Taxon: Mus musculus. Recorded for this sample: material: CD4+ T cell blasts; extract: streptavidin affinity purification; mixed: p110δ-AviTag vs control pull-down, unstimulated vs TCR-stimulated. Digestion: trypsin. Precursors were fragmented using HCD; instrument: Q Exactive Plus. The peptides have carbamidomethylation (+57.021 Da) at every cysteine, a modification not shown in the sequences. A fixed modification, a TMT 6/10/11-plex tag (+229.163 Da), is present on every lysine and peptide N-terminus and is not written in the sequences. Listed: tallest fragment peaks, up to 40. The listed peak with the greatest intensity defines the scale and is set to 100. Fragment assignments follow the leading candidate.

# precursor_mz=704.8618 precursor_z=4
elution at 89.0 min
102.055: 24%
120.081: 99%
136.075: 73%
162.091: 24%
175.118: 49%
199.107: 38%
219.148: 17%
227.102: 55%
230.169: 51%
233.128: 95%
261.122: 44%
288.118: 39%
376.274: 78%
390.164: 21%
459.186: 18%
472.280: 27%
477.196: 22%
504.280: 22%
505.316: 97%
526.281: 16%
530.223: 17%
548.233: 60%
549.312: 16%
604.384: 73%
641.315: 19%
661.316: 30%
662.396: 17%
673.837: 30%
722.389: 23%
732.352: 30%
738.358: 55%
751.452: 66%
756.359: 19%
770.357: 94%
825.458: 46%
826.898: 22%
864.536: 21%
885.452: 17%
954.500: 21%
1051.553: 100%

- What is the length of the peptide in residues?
  The peptide is 20 residues long.

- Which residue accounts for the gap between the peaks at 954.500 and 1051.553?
  Gap 97.053: proline (P), residue mass 97.053.

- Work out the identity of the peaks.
  y(1) +R (175.118), y(4) +NFI (549.312), y(5) +L (662.396), y(6) +Y (825.458), y(7) +E (954.500), y(8) +P (1051.553), y(8)^2 (526.281), b(6)^2 (504.280), b(8)^2 +NC (641.315), b(10)^2 +EE (770.357), b(11)^2 +L (826.898), PEY internal (390.164), imm(E) (102.055), imm(F) (120.081), imm(Y) (136.075), whole tag (230.169)

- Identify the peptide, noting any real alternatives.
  {"RVFIM(ox)DNCEELIPEYLNFIR": "very high, 99%"}

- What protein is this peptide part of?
  Heat shock protein HSP 90-alpha (Hsp90aa1, P07901), residues 368 to 387.

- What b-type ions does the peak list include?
  b6, b8, b10 and b11.

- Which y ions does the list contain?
  y1, y4, y5, y6, y7 and y8.

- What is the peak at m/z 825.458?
  The ion at m/z 825.458 is y(6), corresponding to the last 6 residues (YLNFIR), charge 1+.